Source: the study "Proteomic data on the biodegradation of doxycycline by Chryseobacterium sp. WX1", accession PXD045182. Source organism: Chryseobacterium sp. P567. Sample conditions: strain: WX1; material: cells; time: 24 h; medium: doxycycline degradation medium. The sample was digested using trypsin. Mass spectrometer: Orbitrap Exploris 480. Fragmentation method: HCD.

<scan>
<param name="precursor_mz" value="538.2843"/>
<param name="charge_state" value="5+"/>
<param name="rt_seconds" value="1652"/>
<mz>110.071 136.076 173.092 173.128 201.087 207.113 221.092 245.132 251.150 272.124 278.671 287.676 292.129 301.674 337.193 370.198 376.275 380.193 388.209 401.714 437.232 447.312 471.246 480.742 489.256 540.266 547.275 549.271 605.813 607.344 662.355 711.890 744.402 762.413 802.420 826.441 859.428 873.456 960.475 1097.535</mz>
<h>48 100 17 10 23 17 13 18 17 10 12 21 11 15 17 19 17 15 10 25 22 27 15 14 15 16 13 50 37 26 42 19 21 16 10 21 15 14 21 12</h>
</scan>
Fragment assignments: 376.275 y1, 447.312 y2, 607.344 y3, 744.402 y4, 859.428 y5, 960.475 y6, 480.742 y6++, 1097.535 y7, 549.271 y7++, 605.813 y8++, 662.355 y9++, 711.890 y10++, 762.413 y11++, 826.441 y13++, 251.150 b2, 388.209 b3, 489.256 b4, 245.132 b4++, 301.674 b5++, 337.193 b6++, 802.420 b7, 401.714 b7++, 873.456 b8, 437.232 b8++, 547.275 b10++, 540.266 y7-H2O++, 370.198 b3-H2O, 471.246 b4-H2O, 173.092 internal-AT, 201.087 internal-AE, 221.092 internal-YG, 272.124 internal-AEA, 292.129 internal-AYG, 110.071 imm H, 136.076 imm Y
Suggested sequence: HIHTLAEAYGATVILHTDHC[Carbamidomethyl]AK[TMT6plex] - very high, 99%
Modified residues: carbamidomethylation on C20 and a TMT 6/10/11-plex tag on K22; Chemical formula: C116[13C]4H188N33[15N]O34S; Error: -0.0 ppm; Bond coverage: 20 of 21; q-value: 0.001; Stretches of unproven order: H1-I2